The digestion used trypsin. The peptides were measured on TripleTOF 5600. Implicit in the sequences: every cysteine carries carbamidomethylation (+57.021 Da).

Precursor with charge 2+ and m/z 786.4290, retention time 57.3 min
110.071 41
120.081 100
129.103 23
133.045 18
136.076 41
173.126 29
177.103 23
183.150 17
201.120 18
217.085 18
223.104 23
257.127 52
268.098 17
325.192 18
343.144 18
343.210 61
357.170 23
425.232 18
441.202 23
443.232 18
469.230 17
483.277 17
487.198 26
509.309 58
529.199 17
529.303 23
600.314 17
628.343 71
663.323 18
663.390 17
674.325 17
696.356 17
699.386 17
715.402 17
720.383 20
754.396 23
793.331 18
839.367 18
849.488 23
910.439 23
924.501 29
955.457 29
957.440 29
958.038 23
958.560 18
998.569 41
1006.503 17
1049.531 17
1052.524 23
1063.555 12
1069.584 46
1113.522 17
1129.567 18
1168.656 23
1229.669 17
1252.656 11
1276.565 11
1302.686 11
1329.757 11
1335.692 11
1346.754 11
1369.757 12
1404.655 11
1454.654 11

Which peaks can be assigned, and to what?
343.210 -> y3; 628.343 -> y6; 998.569 -> y9; 1069.584 -> y10; 1168.656 -> y11; 257.127 -> b3; 1229.669 -> b12; 699.386 -> b14²⁺; 441.202 -> y4-NH3; 1369.757 -> y13-NH3; 120.081 -> F immonium

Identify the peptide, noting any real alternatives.
ANAFVAELKGLDPAR
How sure: 98%

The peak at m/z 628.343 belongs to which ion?
m/z 628.343 is identified as y6, representing the last 6 residues (GLDPAR), charge 1+.

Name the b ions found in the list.
b3, b12 and b14.

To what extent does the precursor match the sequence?
The calculated m/z comes out at 786.4306, for an error of -2.1 ppm.